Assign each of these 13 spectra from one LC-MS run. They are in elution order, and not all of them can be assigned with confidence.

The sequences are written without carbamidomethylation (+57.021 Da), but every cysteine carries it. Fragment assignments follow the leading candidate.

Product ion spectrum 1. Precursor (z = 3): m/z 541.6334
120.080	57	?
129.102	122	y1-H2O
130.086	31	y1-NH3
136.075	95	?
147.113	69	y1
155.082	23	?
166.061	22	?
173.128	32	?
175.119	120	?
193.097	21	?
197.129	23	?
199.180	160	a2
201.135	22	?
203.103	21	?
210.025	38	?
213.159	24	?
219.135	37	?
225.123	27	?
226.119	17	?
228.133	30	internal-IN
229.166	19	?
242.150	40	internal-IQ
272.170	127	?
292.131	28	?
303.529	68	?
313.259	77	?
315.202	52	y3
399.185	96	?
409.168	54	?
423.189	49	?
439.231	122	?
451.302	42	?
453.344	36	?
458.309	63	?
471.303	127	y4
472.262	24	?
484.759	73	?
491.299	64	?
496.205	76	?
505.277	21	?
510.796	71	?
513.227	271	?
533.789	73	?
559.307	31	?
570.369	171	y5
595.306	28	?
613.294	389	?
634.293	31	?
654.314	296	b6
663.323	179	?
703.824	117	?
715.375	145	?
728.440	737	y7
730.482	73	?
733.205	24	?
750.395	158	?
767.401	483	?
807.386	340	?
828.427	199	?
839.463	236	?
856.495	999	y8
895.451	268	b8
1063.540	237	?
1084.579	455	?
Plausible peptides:
1. LINSD[-18.0106]EIQSAVRPAK 0.60
2. LINS[-18.0106]DEIQSAVRPAK 0.20
3. LINSDE[-18.0106]IQSAVRPAK 0.10
The doubt is over which residue is modified.

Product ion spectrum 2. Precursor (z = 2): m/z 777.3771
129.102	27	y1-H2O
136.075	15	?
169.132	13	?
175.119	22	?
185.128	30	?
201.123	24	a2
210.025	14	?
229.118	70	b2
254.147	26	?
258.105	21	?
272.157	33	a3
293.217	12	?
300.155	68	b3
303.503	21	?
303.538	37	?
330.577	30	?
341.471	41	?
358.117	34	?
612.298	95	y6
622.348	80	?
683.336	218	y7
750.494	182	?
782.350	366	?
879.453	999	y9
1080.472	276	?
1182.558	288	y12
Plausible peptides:
1. LDAADSTPVASSSGFK picked at isotope +1 0.90

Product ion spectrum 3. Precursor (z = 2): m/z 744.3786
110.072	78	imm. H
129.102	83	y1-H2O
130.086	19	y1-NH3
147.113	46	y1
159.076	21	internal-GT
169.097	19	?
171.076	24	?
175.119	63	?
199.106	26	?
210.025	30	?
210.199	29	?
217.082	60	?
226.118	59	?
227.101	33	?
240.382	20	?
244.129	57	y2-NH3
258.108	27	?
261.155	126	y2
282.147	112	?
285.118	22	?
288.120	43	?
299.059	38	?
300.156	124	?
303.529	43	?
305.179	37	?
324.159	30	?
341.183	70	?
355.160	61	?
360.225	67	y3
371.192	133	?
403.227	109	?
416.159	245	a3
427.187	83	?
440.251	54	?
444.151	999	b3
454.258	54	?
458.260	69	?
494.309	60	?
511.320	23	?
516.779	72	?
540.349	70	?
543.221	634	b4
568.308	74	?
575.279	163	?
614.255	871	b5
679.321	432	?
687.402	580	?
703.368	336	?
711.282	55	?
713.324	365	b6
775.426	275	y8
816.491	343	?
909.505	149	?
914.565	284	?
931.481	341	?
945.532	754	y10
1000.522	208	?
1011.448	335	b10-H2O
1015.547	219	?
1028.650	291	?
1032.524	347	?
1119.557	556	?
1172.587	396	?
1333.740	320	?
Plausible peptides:
1. [+27.9949]-YDHVAVGTGTVVNK 0.85
2. other 0.15

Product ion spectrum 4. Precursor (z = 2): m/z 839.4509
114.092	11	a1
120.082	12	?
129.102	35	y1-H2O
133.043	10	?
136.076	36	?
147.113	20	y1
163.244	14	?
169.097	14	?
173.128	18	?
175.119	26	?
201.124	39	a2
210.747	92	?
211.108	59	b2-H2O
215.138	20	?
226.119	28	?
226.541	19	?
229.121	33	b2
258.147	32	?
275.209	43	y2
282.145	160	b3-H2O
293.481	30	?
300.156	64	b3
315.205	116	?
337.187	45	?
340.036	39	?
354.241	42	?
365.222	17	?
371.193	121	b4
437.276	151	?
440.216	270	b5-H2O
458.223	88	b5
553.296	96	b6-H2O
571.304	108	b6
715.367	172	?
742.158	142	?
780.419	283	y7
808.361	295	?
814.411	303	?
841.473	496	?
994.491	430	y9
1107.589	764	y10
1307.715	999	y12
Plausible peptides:
1. [+42.0106]-VSAASLLDVSTTTDKK 0.90

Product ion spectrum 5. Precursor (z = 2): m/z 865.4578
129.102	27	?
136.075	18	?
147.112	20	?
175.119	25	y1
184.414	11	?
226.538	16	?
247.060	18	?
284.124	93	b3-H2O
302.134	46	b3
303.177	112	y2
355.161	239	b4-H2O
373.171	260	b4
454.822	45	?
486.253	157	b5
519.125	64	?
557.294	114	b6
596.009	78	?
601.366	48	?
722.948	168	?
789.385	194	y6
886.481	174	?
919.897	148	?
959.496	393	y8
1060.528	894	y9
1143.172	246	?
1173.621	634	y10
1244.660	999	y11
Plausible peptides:
1. [+27.9949]-TATALALTAVKNEDQR 0.85
2. other 0.15

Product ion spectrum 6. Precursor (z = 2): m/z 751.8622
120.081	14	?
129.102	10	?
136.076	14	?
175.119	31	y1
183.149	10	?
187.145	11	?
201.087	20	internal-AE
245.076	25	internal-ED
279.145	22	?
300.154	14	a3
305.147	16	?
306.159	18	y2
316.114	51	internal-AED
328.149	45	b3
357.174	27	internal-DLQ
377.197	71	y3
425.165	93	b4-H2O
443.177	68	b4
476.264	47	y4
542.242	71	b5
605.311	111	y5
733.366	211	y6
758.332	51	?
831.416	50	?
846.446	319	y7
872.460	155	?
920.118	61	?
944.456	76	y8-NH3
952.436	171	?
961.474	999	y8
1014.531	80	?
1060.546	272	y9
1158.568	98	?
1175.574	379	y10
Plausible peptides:
1. [+27.9949]-VAEDVDLQEVAMR 0.85
2. other 0.15

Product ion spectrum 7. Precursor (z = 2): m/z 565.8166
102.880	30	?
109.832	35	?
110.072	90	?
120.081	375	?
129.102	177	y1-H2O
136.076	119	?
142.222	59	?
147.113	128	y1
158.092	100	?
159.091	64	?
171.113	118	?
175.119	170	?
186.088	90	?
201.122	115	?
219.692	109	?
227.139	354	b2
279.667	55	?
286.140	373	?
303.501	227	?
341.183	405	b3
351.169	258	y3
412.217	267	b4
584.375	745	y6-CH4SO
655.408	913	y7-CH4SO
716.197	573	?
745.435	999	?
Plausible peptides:
1. [+27.9949]-VVNAALALGM[+15.9949]K 0.90

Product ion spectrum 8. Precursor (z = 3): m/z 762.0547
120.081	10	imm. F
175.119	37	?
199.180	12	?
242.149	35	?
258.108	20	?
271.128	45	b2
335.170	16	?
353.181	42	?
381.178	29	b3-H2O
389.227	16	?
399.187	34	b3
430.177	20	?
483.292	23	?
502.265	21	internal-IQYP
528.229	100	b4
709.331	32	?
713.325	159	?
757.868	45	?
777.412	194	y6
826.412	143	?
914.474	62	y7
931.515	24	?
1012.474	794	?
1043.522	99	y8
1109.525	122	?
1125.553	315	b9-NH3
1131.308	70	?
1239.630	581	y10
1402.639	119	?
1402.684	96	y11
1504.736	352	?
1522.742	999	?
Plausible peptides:
1. [+27.9949]-ELQELIQYPVEHPEKFEK 0.35
2. other 0.65

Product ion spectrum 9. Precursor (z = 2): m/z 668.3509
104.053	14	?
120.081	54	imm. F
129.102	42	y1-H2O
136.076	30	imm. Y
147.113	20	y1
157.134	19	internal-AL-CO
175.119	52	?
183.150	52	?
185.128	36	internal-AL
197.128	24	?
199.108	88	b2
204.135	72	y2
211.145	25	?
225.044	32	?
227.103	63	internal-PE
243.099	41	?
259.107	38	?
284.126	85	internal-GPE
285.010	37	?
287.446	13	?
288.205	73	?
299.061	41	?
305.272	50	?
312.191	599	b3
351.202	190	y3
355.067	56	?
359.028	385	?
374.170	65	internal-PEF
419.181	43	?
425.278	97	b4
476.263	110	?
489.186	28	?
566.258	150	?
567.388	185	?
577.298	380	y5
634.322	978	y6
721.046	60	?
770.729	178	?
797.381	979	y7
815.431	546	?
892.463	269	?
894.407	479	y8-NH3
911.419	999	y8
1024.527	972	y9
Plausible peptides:
1. [+27.9949]-VALINYGPEFGK 0.90

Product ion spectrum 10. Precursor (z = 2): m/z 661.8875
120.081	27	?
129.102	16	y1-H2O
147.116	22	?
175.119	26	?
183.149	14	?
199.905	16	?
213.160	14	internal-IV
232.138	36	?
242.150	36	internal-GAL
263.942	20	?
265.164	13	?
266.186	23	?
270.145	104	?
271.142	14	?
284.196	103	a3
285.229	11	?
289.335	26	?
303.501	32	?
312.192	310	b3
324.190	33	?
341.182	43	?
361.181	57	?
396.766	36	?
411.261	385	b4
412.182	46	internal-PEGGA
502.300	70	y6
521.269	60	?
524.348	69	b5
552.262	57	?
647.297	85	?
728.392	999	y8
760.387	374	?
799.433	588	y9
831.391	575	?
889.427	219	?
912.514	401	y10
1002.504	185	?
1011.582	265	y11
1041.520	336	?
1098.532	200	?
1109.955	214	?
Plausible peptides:
1. [+27.9949]-IGIVLAPEGGALGK 0.40
2. other 0.60

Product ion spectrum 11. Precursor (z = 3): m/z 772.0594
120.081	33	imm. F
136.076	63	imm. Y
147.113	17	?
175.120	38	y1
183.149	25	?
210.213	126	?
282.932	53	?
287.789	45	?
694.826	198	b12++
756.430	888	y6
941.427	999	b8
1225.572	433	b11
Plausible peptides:
1. [+27.9949]-LCGFHQAVIGNYAVPILEER 0.30
2. other 0.70

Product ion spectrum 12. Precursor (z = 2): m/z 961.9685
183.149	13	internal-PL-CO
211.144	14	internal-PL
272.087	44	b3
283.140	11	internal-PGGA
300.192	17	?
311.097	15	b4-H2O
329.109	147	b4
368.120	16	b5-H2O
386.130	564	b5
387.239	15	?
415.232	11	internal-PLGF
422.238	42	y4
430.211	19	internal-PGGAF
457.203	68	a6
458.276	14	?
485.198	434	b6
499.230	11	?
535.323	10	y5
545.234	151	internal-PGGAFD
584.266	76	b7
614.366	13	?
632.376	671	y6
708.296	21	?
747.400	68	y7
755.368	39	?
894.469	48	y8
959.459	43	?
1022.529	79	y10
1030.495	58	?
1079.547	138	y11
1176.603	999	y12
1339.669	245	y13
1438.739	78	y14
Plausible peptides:
1. [+27.9949]-GDAGGVVYPGGAFDPLGFAK 0.90

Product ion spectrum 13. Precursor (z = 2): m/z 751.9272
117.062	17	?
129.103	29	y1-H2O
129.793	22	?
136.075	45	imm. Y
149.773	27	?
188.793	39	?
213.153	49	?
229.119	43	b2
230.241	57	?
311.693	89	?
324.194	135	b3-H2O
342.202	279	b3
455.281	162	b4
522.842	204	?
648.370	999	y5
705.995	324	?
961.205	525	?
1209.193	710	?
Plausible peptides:
1. [+27.9949]-VTILSEALPYLQK 0.40
2. other 0.60

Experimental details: Sampled organism(s): Chlamydomonas reinhardtii. Sample conditions: material: cells, membrane-enriched pellet; treatment: UV-B; time: 16 h; medium: High Salt Medium. The proteins were cleaved with trypsin. Recorded on Q Exactive HF.